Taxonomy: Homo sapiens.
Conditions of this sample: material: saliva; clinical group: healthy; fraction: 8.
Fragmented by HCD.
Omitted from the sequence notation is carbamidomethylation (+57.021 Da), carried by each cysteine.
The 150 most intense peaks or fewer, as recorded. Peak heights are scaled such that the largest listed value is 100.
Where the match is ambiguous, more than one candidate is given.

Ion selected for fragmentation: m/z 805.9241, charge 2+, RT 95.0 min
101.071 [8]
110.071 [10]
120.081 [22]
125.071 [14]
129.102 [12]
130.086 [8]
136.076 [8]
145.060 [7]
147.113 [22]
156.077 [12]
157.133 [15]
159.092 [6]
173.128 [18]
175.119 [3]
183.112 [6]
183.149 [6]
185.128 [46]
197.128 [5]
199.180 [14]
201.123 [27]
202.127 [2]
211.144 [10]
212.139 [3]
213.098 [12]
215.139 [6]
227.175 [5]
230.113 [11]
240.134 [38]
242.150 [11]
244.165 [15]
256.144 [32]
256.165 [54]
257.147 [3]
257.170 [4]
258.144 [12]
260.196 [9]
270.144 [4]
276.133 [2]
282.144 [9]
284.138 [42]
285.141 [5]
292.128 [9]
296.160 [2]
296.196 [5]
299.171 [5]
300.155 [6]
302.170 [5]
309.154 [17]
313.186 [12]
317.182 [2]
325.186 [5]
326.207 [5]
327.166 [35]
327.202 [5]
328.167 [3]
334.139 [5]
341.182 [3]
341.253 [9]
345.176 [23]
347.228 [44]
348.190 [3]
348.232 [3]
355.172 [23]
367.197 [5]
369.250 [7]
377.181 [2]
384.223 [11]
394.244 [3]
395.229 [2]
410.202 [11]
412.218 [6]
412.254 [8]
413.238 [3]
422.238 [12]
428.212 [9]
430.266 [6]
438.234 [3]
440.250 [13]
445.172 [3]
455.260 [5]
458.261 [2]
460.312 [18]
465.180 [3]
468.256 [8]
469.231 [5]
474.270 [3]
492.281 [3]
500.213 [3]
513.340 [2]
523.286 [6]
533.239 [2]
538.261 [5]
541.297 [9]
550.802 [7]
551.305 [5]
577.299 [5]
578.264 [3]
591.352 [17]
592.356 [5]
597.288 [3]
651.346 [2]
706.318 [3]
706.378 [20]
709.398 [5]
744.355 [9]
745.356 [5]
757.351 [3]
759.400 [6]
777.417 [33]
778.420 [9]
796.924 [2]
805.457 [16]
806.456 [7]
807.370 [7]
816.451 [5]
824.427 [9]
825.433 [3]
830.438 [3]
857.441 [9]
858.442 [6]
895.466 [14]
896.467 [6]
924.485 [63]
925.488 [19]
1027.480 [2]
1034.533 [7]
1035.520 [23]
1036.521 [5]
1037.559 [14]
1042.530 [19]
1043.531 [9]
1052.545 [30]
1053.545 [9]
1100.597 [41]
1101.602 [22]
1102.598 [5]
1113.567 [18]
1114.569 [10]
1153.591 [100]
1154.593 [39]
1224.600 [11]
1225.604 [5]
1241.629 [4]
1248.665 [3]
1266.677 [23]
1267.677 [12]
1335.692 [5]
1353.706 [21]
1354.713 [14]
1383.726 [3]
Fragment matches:
- 1153.591: y10
- 924.485: y8
- 347.228: y3
- 1154.593: y10 iso1
- 240.134: b3-H2O
- 327.166: b4-H2O
- 777.417: y7
- 1052.545: y9
- 201.123: internal-SL
- 1035.520: y9-NH3
- 345.176: b4
- 1266.677: y11
- 120.081: immonium F
- 147.113: y1
- 1353.706: y12
- 706.378: y6
- 925.488: y8 iso1
- 173.128: internal-SL-CO
- 460.312: y4
- 591.352: y5
- 1354.713: y12 iso1
- 440.250: b5-H2O
- 258.144: b3
- 129.102: y1-H2O
- 1267.677: y11 iso1
- 230.113: internal-TQ
- 1053.545: y9 iso1
- 541.297: b6-H2O
- 260.196: y2
- 778.420: y7 iso1
- 101.071: immonium Q
- 130.086: y1-NH3
- 1034.533: y9-H2O
- 145.060: b2
- 215.139: internal-LT
- 183.112: internal-SL-H2O
- 430.266: a5
- 759.400: y7-H2O
- 1036.521: y9-NH3 iso1
- 302.170: internal-SLT
- 592.356: y5 iso1
- 334.139: internal-FAD
- 1335.692: y12-H2O
- 197.128: internal-LT-H2O
- 577.299: y10^2
- 348.232: y3 iso1
- 465.180: internal-FADM
- 1248.665: y11-H2O
- 328.167: b4-H2O iso1
- 317.182: a4
- 377.181: internal-TQF
- 458.261: b5
- 276.133: internal-QF
- 202.127: internal-SL iso1
- 796.924: p-H2O^2
Proposed sequence: GSLSLTQFADMISLK, confident
Chemical formula: C71H119N17O23S
Theoretical neutral mass: 1609.8385 Da
Mass error: -3.0 ppm
Bonds covered: 13 of 14
From protein: Desmoplakin (DSP, P15924)
Observed mass: 1609.834 Da